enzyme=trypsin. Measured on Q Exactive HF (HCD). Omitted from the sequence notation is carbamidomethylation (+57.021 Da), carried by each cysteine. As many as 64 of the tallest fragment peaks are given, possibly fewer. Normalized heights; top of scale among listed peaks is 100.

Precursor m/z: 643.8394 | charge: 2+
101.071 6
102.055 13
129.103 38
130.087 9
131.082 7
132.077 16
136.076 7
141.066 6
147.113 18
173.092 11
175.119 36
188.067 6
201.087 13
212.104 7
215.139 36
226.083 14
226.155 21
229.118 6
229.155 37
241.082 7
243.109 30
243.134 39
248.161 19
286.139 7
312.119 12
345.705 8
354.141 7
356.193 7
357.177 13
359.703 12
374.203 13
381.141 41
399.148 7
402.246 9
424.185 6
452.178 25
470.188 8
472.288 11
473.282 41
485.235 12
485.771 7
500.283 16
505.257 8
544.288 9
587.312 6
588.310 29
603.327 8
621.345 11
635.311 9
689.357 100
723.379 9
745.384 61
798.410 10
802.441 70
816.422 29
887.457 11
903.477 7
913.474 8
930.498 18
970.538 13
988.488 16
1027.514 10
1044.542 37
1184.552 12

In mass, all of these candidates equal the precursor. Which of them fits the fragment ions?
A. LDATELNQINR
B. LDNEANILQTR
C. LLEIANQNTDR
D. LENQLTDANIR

D fits best. Per candidate, the matched b and y ions number 3 for A, 2 for B, 1 for C and 11 for D.

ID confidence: very strong
Fragment matches:
101.071  Q immonium
102.055  E immonium
175.119  y1
215.139  a2
243.134  b2
356.193  internal NQL
357.177  b3
402.246  y3
473.282  y4
485.235  b4
588.310  y5
689.357  y6
802.441  y7
913.474  y8-NH3
930.498  y8
1027.514  y9-NH3
1044.542  y9